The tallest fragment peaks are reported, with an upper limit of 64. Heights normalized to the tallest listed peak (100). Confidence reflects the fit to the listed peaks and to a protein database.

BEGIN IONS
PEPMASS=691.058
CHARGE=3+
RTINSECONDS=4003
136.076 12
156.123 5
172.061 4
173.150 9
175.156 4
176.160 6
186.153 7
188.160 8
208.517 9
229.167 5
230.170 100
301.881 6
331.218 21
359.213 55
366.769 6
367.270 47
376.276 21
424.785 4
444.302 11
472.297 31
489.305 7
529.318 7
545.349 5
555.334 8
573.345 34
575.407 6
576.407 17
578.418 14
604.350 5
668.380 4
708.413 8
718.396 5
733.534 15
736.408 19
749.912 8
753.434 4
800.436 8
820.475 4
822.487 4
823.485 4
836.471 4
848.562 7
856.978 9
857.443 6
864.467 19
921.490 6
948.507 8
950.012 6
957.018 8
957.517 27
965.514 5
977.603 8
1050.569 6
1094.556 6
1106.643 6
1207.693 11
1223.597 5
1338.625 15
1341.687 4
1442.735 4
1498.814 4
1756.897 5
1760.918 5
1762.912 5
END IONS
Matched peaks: 376.276 -> y_1 +K[TMT6plex], 733.534 -> y_2 +K[TMT6plex], 367.270 -> y_2++, 848.562 -> y_3 +D, 424.785 -> y_3++, 977.603 -> y_4 +E, 489.305 -> y_4++, 1106.643 -> y_5 +E, 1207.693 -> y_6 +T, 604.350 -> y_6++, 668.380 -> y_7++ +Q, 1498.814 -> y_8 +Y, 749.912 -> y_8++, 800.436 -> y_9++ +T, 856.978 -> y_10++ +L, 359.213 -> b_1 +[TMT6plex]-E, 472.297 -> b_2 +L, 573.345 -> b_3 +T, 736.408 -> b_4 +Y, 864.467 -> b_5 +Q, 965.514 -> b_6 +T, 1094.556 -> b_7 +E, 1223.597 -> b_8 +E, 1338.625 -> b_9 +D, 555.334 -> b_3-H2O, 718.396 -> b_4-H2O, 331.218 -> a_1, 444.302 -> a_2, 545.349 -> a_3, 708.413 -> a_4, 836.471 -> a_5, 136.076 -> immonium Y, 230.170 -> whole tag
Top candidate: [TMT6plex]-ELTYQTEEDK[TMT6plex]K[TMT6plex] (near certain)
Elemental formula: C83[13C]12H154N17[15N]3O30; Calculated monoisotopic mass: 2070.1453 Da; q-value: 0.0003; Organism: Mus musculus; Order taken from the database: none

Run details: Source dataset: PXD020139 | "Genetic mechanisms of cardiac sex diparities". Organism(s): Mus musculus. Conditions of this sample: material: heart; mixed conditions: sexes and strains or genotypes in one TMT set; fraction: 3. Digestion protease: trypsin. MS instrument: Q Exactive HF | fragmentation: HCD.